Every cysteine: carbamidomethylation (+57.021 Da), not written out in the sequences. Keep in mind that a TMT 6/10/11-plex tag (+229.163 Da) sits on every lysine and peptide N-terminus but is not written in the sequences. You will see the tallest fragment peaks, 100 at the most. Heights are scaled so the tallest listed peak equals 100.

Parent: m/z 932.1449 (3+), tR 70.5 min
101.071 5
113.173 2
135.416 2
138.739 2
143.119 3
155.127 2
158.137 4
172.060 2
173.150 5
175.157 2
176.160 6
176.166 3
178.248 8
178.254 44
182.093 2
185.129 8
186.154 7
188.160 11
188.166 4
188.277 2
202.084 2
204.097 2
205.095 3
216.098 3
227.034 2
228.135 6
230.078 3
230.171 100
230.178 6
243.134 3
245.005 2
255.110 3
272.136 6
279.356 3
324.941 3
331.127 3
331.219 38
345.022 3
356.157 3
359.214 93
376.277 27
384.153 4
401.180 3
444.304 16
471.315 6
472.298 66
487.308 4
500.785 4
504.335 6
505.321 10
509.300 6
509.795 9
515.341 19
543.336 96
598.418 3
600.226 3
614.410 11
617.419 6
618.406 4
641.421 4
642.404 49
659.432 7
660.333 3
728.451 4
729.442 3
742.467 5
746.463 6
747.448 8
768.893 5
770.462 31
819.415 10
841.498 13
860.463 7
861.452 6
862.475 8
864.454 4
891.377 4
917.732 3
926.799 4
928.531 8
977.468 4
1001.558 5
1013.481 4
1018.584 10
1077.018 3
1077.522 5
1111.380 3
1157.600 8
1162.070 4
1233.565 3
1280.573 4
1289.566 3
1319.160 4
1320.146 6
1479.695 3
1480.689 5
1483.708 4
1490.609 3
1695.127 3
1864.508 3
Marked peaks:
101.071	Imm-Q
185.129	int LA
202.084	int SN
216.098	int TN
228.135	int VQ
230.078	int ND
230.171	tag ion
243.134	int EI
272.136	int DR
331.127	int NDT
331.219	a1
359.214	b1
376.277	y1
401.180	int RDE
444.304	a2
472.298	b2
487.308	y2-H2O
500.785	y6-H2O^2+
505.321	y2
509.795	y6^2+
515.341	a3
543.336	b3
614.410	a4
618.406	y3
642.404	b4
729.442	y4-H2O
742.467	a5
747.448	y4
768.893	y11^2+
770.462	b5
819.415	y12^2+
841.498	b6
862.475	y5
928.531	b7
977.468	y15^2+
1001.558	y6-NH3
1018.584	y6
1077.018	y17^2+
1077.522	y17^2+ iso1
1157.600	b9
1162.070	y19^2+
Best match: ELAVQASNDTNSTTDRDEIQ[Deamidated]K (95%)
Mods: deamidation on Q20
Formula: C109[13C]8H194N30[15N]2O46
Calculated mass: 2793.4034 Da
Precursor mass error: +3.4 ppm
Taxon: Desulfitobacterium hafniense
Observed mass: 2793.413 Da
Order not shown by the fragments: N8-D9, N11-D15

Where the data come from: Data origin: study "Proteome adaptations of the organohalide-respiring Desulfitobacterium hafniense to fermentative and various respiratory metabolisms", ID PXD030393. Species sampled: Desulfitobacterium hafniense DCB-2. The sample: strain: DCB-2; material: cells; extract: OFF-Gel peptide fraction; fraction: 01. Proteins were subjected to digestion with trypsin. Instrument and fragmentation method: Orbitrap Fusion Lumos, HCD.